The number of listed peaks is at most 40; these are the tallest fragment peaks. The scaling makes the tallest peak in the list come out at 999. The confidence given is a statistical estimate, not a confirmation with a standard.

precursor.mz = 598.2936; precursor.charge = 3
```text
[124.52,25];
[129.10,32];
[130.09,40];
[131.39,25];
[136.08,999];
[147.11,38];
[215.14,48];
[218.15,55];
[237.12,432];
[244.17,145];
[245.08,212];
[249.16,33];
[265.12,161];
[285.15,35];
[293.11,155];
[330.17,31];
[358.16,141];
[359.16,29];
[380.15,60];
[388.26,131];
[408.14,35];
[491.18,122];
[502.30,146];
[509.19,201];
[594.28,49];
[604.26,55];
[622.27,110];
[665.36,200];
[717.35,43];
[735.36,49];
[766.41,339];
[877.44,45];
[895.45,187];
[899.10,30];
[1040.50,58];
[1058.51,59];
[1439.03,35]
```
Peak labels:
m/z 129.10: y1-18
m/z 130.09: y1-17
m/z 136.08: imm Y
m/z 147.11: y1
m/z 218.15: y2
m/z 237.12: a2
m/z 245.08: internal DE
m/z 265.12: b2
m/z 285.15: internal NGI
m/z 293.11: internal YE
m/z 358.16: internal DEI
m/z 380.15: b3
m/z 388.26: y4
m/z 408.14: internal YDE
m/z 491.18: b4-18
m/z 502.30: y5
m/z 509.19: b4
m/z 594.28: a5
m/z 604.26: b5-18
m/z 622.27: b5
m/z 665.36: y6
m/z 717.35: b6-18
m/z 735.36: b6
m/z 766.41: y7
m/z 877.44: y8-18
m/z 895.45: y8
m/z 1040.50: y9-18
m/z 1058.51: y9
Match: TYDEILYETYNGIAK
Est. probability: 0.99
Mods: none
Formula: C82H121N17O28
Theoretical neutral mass: 1791.8567 Da
Precursor mass error: +1.3 ppm
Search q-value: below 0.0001
Protein's organism: Bacillus subtilis
Neutral mass: 1791.859 Da

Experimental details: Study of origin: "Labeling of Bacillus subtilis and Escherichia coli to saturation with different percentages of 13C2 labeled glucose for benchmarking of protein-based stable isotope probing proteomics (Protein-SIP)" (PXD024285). Species in the dataset: Escherichia coli and Bacillus subtilis subsp. subtilis 6051-HGW. Sample details: strain: ATCC 6051; material: cells; medium: Bacillus minimal medium with glucose; treatment: glucose-2-13C labeling; dose: 0% 13C2 glucose (natural abundance). Digest: trypsin. Instrument = Q Exactive Plus; fragmentation = HCD.